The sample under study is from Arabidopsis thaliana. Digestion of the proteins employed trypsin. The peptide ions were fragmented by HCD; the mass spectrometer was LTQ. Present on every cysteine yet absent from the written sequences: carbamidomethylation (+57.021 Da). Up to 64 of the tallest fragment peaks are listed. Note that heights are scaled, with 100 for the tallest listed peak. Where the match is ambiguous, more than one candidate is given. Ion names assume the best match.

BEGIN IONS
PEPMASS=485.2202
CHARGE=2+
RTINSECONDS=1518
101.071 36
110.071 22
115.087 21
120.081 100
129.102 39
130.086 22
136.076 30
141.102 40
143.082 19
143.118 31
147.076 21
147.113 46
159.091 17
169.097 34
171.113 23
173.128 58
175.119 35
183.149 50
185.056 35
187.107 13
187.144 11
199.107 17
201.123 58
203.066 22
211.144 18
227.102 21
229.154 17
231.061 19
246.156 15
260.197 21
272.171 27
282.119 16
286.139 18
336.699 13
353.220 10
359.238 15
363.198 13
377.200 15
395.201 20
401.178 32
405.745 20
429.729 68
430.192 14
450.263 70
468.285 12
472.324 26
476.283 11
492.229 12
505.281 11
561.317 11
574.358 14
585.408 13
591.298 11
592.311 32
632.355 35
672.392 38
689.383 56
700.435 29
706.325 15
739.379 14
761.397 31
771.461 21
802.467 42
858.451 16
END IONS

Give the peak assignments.
120.081,immonium F
129.102,y1-H2O
130.086,y1-NH3
147.113,y1
203.066,a2
231.061,b2
260.197,y2
505.281,y4
592.311,y5
739.379,y6

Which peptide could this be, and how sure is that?
DDFSMNIK [secure]
Probable co-eluting peptide: AAQDILLAR (2+), giving b2 143.082, y1 175.119, y2 246.156, y3 359.238, y4 472.324, y5 585.408, y6 700.435